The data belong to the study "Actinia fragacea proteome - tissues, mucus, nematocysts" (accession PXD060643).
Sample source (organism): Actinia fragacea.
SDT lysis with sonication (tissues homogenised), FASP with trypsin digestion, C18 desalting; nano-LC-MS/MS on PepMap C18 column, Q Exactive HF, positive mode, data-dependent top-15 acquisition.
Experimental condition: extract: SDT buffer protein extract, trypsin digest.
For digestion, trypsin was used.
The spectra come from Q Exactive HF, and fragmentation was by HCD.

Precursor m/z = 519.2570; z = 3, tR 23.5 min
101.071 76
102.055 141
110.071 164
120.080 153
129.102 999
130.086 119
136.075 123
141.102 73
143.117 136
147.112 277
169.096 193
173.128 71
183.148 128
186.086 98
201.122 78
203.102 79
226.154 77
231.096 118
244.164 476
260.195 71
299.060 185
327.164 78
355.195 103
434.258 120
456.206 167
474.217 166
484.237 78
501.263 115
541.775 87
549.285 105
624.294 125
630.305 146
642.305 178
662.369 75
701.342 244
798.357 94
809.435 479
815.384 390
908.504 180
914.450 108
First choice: SGVTEPAVNAEQEPK
Chance of being right: 0.99
Chemical formula: C65H106N18O26
Calculated mass: 1554.7526 Da
Intensity explained: 72%
Bond coverage: 8 of 14
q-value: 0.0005
Precursor neutral mass: 1554.749 Da
Residues the ladder does not order: S1-E5, P6-A7, Q12-E13
Explained peaks: 101.07 Q immonium; 102.06 E immonium; 129.10 y1-H2O; 130.09 y1-NH3; 141.10 internal PA-CO; 147.11 y1; 169.10 internal PA; 173.13 internal VT-CO; 186.09 internal NA; 201.12 internal VT; 203.10 internal TE-CO; 226.15 y2-H2O; 231.10 internal TE; 244.16 y2; 327.16 b4-H2O; 355.20 y3-H2O; 456.21 b5-H2O; 474.22 b5; 484.24 y4-NH3; 501.26 y4; 541.78 y10^2+; 624.29 b7-H2O; 630.31 y5; 642.31 b7; 701.34 y6; 798.36 y7-NH3; 815.38 y7; 914.45 y8
Probably co-isolated: KVFIDSSIK (2+, m/z 518.80): 260.20 y2; 434.26 y4; 549.29 y5; 662.37 y6; 809.44 y7; 908.50 y8